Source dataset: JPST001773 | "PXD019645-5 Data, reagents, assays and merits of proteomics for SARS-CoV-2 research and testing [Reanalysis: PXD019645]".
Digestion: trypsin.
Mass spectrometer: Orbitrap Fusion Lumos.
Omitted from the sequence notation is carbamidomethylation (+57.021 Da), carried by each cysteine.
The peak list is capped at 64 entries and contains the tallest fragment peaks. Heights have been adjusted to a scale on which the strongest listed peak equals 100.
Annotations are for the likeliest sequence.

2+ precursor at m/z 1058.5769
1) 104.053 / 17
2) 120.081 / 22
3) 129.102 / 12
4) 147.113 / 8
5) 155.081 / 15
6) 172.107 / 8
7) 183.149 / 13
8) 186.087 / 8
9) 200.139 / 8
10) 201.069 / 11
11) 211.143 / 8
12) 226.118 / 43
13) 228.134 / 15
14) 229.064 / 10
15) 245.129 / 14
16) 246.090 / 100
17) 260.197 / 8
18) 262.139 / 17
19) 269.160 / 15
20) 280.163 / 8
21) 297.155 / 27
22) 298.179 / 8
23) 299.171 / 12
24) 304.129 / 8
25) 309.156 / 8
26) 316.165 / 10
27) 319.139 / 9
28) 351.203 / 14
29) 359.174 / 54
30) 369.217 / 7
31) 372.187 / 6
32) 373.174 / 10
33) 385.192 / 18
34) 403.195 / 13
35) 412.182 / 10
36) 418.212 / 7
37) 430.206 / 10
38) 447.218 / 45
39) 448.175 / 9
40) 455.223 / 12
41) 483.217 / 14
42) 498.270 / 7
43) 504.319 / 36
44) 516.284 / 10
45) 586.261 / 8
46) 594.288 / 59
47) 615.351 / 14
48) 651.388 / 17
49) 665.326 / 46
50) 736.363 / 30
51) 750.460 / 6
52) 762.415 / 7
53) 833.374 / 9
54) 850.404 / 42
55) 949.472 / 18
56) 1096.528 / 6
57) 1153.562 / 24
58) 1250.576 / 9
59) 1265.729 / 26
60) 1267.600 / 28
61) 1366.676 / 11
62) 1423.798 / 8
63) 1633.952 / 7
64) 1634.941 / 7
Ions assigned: [(504.32, "y4"), (1265.73, "y11"), (120.08, "immonium F"), (651.39, "y5"), (483.22, "b6"), (129.10, "y1-H2O"), (455.22, "a6"), (412.18, "b5"), (260.20, "y2"), (147.11, "y1"), (1423.80, "y13"), (1633.95, "y15"), (750.46, "y6")]
Peptide: GEPGAAPLSAPAFSLVFPFLK, probability 0.90
Mods: none
Molecular formula: C103H154N22O26
Theoretical neutral mass: 2115.1405 Da
Cleavages seen: 9 of 20
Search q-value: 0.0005